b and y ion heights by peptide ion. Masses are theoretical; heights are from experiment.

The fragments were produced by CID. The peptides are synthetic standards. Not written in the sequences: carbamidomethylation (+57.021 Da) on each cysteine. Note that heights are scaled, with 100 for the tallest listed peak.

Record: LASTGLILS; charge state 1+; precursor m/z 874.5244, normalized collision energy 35
272.16, 2 = b3
332.22, 1 = y3
373.21, 1 = b4
430.23, 2 = b5
445.30, 1 = y4
502.32, 2 = y5
543.31, 19 = b6
603.37, 5 = y6
656.40, 64 = b7
690.40, 13 = y7
761.44, 4 = y8
769.48, 100 = b8

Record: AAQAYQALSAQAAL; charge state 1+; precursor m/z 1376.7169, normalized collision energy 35
402.23, 1 = y4
473.27, 1 = y5
505.24, 1 = b5
560.30, 1 = y6
633.30, 2 = b6
673.39, 1 = y7
704.34, 4 = b7
744.43, 2 = y8
817.42, 17 = b8
872.48, 2 = y9
904.45, 13 = b9
975.49, 22 = b10
1035.55, 1 = y10
1103.55, 26 = b11
1106.58, 1 = y11
1174.59, 94 = b12
1234.64, 1 = y12
1245.62, 100 = b13
1305.68, 1 = y13

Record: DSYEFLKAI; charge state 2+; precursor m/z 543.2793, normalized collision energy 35
203.07, 55 = b2
203.14, 55 = y2
296.20, 1 = y5++
331.23, 80 = y3
366.13, 7 = b3
442.21, 47 = b7++
442.25, 47 = y7++
444.32, 36 = y4
477.73, 44 = b8++
495.17, 34 = b4
591.39, 49 = y5
642.24, 22 = b5
720.43, 37 = y6
755.32, 100 = b6
883.42, 86 = b7
883.49, 86 = y7
954.46, 98 = b8

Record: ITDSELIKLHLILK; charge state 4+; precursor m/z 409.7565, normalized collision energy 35
130.60, 3 = y2++
147.11, 4 = y1
187.14, 36 = y3++
208.48, 1 = y5+++
215.14, 44 = b2
243.69, 8 = y4++
246.17, 1 = y6+++
260.20, 5 = y2
288.87, 1 = y7+++
312.22, 4 = y5++
326.57, 3 = y8+++
330.17, 3 = b3
364.26, 1 = y9+++
368.76, 3 = y6++
373.28, 9 = y3
384.22, 19 = b10+++
417.20, 1 = b4
421.92, 3 = b11+++
432.81, 14 = y7++
450.76, 1 = b8++
459.61, 2 = b12+++
474.63, 8 = y12+++
486.36, 8 = y4
489.35, 29 = y8++
497.30, 10 = b13+++
545.89, 23 = y9++
546.24, 23 = b5
575.83, 16 = b10++
610.41, 30 = y10++
623.42, 5 = y5
632.37, 3 = b11++
653.93, 100 = y11++
659.32, 3 = b6
688.91, 8 = b12++
711.44, 16 = y12++
736.51, 3 = y6
745.45, 1 = b13++
761.96, 1 = y13++
772.41, 1 = b7
864.60, 1 = y7
900.50, 1 = b8
1013.59, 1 = b9
1090.77, 1 = y9

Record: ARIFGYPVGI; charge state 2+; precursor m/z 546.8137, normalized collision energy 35
189.12, 17 = y2
228.15, 1 = b2
288.19, 1 = y3
341.23, 3 = b3
354.70, 1 = b6++
385.24, 98 = y4
403.22, 18 = b7++
452.76, 21 = b8++
481.27, 29 = b9++
488.30, 9 = b4
511.30, 1 = y9++
605.33, 4 = y6
708.38, 100 = b6
752.40, 3 = y7
805.44, 1 = b7
865.48, 2 = y8
904.50, 58 = b8
961.53, 12 = b9

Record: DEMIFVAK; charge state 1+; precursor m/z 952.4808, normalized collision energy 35
317.22, 20 = y3
376.12, 83 = b3
464.29, 79 = y4
489.20, 75 = b4
577.37, 27 = y5
636.27, 100 = b5
708.41, 55 = y6
735.34, 69 = b6
806.38, 30 = b7
837.45, 65 = y7

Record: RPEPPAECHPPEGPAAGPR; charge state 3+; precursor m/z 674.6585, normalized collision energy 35
192.11, 1 = b3++
236.14, 1 = y5++
254.16, 4 = b2
272.17, 1 = y2
289.16, 1 = b5++
313.17, 1 = y7++
329.19, 2 = y3
383.20, 7 = b3
389.20, 2 = b7++
400.23, 2 = y4
426.22, 8 = y9++
469.21, 3 = b8++
471.27, 3 = y5
474.75, 100 = y10++
480.26, 2 = b4
537.74, 19 = b9++
543.28, 5 = y11++
568.32, 10 = y6
577.31, 3 = b5
586.27, 10 = b10++
623.29, 20 = y12++
625.34, 17 = y7
634.80, 8 = b11++
648.35, 11 = b6
687.81, 2 = y13++
699.32, 4 = b12++
723.33, 2 = y14++
727.83, 2 = b13++
754.38, 4 = y8
771.86, 2 = y15++
776.35, 2 = b14++
777.39, 19 = b7
811.87, 3 = b15++
820.39, 23 = y16++
847.39, 6 = b16++
851.44, 20 = y9
884.91, 3 = y17++
924.43, 1 = b18++
937.42, 16 = b8
948.49, 36 = y10
1074.48, 33 = b9
1085.55, 2 = y11
1171.53, 1 = b10
1245.58, 1 = y12
1374.62, 1 = y13

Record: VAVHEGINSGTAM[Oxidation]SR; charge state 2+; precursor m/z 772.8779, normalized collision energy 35
270.18, 1 = b3
363.17, 1 = y7++
407.24, 11 = b4
409.19, 5 = y3
420.19, 3 = y8++
454.24, 4 = b9++
476.73, 1 = y9++
480.22, 2 = y4
533.27, 1 = b11++
536.28, 30 = b5
581.27, 3 = y5
593.30, 8 = b6
638.29, 100 = y12++
638.29, 100 = y6
706.39, 26 = b7
723.34, 28 = y14++
725.32, 28 = y7
820.43, 12 = b8
839.37, 40 = y8
907.46, 8 = b9
952.45, 7 = y9
964.48, 1 = b10
1009.47, 53 = y10
1065.53, 9 = b11
1136.57, 2 = b12
1138.52, 41 = y11
1275.57, 5 = y12
1283.60, 2 = b13

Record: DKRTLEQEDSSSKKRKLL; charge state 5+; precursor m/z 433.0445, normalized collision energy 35
132.10, 2 = y1
134.08, 1 = b3+++
177.13, 1 = y4+++
187.14, 2 = y3++
200.62, 1 = b3++
219.83, 1 = y5+++
244.13, 3 = b2
245.19, 2 = y2
248.47, 1 = b6+++
251.14, 2 = b4++
265.19, 1 = y4++
291.54, 2 = y7+++
307.68, 4 = b5++
320.55, 5 = y8+++
329.24, 3 = y5++
334.17, 3 = b8+++
349.56, 100 = y9+++
372.21, 10 = b6++
373.28, 5 = y3
393.29, 6 = y6++
400.23, 19 = b3
401.53, 9 = b10+++
436.24, 4 = b7++
436.81, 6 = y7++
459.55, 2 = b12+++
473.60, 15 = y12+++
480.32, 51 = y8++
500.76, 39 = b8++
501.28, 39 = b4
516.62, 1 = y13+++
523.84, 35 = y9++
529.38, 4 = y4
544.94, 26 = b14+++
554.31, 4 = y14+++
558.27, 50 = b9++
581.35, 21 = y10++
587.99, 1 = y15+++
601.79, 5 = b10++
614.36, 4 = b5
639.68, 1 = b16+++
640.03, 1 = y16+++
645.30, 4 = b11++
645.87, 7 = y11++
657.48, 2 = y5
677.37, 1 = b17+++
682.73, 1 = y17+++
743.40, 1 = b6
785.57, 1 = y6
816.91, 1 = b14++
830.97, 1 = y14++
871.46, 1 = b7
872.60, 1 = y7
881.49, 1 = y15++
959.01, 1 = b16++
1000.51, 1 = b8

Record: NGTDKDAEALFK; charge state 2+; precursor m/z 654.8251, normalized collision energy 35
273.12, 6 = b3
294.18, 64 = y2
316.14, 1 = b6++
351.66, 1 = b7++
388.15, 13 = b4
397.21, 1 = y7++
407.27, 22 = y3
416.18, 2 = b8++
451.70, 9 = b9++
461.26, 17 = y8++
478.30, 72 = y4
508.24, 9 = b10++
516.24, 10 = b5
518.77, 10 = y9++
581.77, 4 = b11++
597.80, 81 = y11++
607.34, 19 = y5
631.27, 41 = b6
678.38, 66 = y6
702.31, 8 = b7
793.41, 100 = y7
831.35, 44 = b8
902.39, 41 = b9
921.50, 54 = y8
1015.47, 76 = b10
1036.53, 48 = y9
1137.58, 7 = y10
1162.54, 38 = b11
1194.60, 2 = y11

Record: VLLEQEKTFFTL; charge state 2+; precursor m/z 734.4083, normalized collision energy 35
213.16, 4 = b2
233.15, 28 = y2
326.24, 11 = b3
380.22, 15 = y3
420.74, 1 = b7++
443.24, 1 = y7++
455.29, 15 = b4
471.27, 1 = b8++
507.27, 3 = y8++
527.29, 7 = y4
544.80, 3 = b9++
571.79, 2 = y9++
583.34, 16 = b5
618.34, 12 = b10++
628.33, 47 = y10++
628.33, 47 = y5
668.86, 89 = b11++
684.87, 6 = y11++
712.39, 34 = b6
756.43, 28 = y6
840.48, 15 = b7
885.47, 27 = y7
941.53, 28 = b8
1013.53, 27 = y8
1088.60, 62 = b9
1142.57, 24 = y9
1235.67, 100 = b10
1255.66, 18 = y10
1336.71, 3 = b11
1368.74, 1 = y11